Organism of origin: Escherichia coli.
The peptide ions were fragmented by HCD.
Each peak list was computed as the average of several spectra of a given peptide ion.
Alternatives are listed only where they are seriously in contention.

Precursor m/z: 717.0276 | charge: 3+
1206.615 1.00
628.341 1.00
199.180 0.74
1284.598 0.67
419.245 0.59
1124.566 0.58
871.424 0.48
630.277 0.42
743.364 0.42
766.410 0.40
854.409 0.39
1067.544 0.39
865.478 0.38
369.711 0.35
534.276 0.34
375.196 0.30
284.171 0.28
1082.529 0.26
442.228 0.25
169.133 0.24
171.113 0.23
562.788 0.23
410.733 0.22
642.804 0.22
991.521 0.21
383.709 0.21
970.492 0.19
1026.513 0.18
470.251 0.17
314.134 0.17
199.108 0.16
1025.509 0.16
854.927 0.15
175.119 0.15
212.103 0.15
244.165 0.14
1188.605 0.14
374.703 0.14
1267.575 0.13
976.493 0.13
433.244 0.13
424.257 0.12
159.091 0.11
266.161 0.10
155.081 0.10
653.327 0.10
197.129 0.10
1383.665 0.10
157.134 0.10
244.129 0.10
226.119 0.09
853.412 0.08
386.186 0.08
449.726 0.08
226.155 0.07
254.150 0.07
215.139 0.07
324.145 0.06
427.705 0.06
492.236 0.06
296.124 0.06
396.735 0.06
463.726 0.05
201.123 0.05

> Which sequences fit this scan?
{"PTDKPNLVC[Carbamidomethyl]GPVQIC[Carbamidomethyl]WHK": "99%"}

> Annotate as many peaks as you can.
internal GP	155.081
imm W	159.091
internal PV-CO	169.133
a2	171.113
internal PV	197.129
b2	199.108
internal PN	212.103
internal KP	226.155
internal DK	244.129
internal GPV	254.150
y2-H2O	266.161
y2	284.171
b3-H2O	296.124
b3	314.134
internal WH	324.145
b7-H2O^2+	374.703
b7-NH3^2+	375.196
b7^2+	383.709
internal PNLV	424.257
y6-NH3^2+	427.705
b8^2+	433.244
b4	442.228
y3	470.251
y8^2+	534.276
y9^2+	562.788
y4	630.277
y10^2+	642.804
b6	653.327
y5	743.364
b7	766.410
b8	865.478
y6	871.424
y7	970.492
b9	1025.509
y17^2+	1026.513
y8	1067.544
b10	1082.529
y9	1124.566
y10-NH3	1267.575
y10	1284.598
y11	1383.665

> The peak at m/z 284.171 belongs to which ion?
m/z 284.171 is assigned as y2, that is, the last 2 residues (HK), charge 1+.

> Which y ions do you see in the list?
y2, y3, y4, y5, y6, y7, y8, y9, y10, y11 and y17.